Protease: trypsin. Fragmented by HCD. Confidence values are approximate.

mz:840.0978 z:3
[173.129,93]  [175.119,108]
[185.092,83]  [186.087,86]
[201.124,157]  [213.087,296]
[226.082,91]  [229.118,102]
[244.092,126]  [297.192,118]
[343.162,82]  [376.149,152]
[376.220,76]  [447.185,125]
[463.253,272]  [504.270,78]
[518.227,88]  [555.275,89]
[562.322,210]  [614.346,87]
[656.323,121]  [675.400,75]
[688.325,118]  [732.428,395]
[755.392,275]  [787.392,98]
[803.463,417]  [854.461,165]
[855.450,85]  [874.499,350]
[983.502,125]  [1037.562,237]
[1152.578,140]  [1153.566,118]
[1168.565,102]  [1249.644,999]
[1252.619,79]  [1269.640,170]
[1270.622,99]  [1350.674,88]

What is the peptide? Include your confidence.
PAKEETVVENATPDYAAGLVSTQK
Conf.: almost certain, 99%

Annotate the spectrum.
y3 (376.22), y4 (463.25), y5 (562.32), y6 (675.40), y7 (732.43), y8 (803.46), y9 (874.50), y10 (1037.56), y11 (1152.58), y12 (1249.64), y13 (1350.67), b3 (297.19), b5 (555.28), b6 (656.32), b7 (755.39), b8 (854.46), b9 (983.50), b11 (1168.57), b12 (1269.64), b12-NH3 (1252.62), internal TV-CO (173.13), internal PD-CO (185.09), internal NA (186.09), internal TV (201.12), internal PD (213.09), internal EN-H2O (226.08), internal VE (229.12), internal EN (244.09), internal VEN (343.16), internal PDY (376.15), internal PDYA (447.19), internal PDYAA (518.23)

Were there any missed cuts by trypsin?
The enzyme failed to cut after K3, giving a count of 1.